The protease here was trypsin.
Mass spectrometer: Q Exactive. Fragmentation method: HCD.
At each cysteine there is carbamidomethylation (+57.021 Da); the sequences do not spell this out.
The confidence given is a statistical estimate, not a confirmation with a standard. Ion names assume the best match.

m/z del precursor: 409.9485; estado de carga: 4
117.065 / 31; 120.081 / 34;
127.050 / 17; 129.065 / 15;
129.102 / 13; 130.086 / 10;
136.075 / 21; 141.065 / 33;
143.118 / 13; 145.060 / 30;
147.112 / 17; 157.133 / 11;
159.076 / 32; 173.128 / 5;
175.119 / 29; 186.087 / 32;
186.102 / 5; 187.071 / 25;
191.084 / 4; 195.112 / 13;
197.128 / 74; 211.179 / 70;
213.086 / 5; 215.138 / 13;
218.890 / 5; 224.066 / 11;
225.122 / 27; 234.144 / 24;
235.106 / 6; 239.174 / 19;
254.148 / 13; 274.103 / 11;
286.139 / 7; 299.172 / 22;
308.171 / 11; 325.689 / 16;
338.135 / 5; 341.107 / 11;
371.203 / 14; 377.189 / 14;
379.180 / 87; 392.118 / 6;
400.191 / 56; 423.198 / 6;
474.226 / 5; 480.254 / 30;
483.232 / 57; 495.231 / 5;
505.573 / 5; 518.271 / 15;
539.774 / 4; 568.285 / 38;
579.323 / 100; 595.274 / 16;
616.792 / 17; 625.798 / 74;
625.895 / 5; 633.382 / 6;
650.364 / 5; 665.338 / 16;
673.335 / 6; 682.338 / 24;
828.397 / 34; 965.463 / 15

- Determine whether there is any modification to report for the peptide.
  None.

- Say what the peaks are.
  117.065 = a2 | 120.081 = imm(F) | 127.050 = b2-H2O | 129.102 = y1-H2O | 130.086 = y1-NH3 | 136.075 = imm(Y) | 145.060 = b2 | 147.112 = y1 | 186.102 = y3++ | 234.144 = y2 | 274.103 = b3 | 286.139 = int(IDG) | 308.171 = int(GIH) | 371.203 = y3 | 423.198 = int(DGIH) | 474.226 = y7-H2O++ | 483.232 = y7++ | 518.271 = y4 | 539.774 = y8++ | 568.285 = y9++ | 616.792 = y10-H2O++ | 625.798 = y10++ | 665.338 = y5 | 673.335 = y11-H2O++ | 682.338 = y11++ | 828.397 = y6 | 965.463 = y7

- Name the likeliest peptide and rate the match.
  {"SGEIDGIHYFFHSK": "99%"}

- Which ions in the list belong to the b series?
  b2 and b3.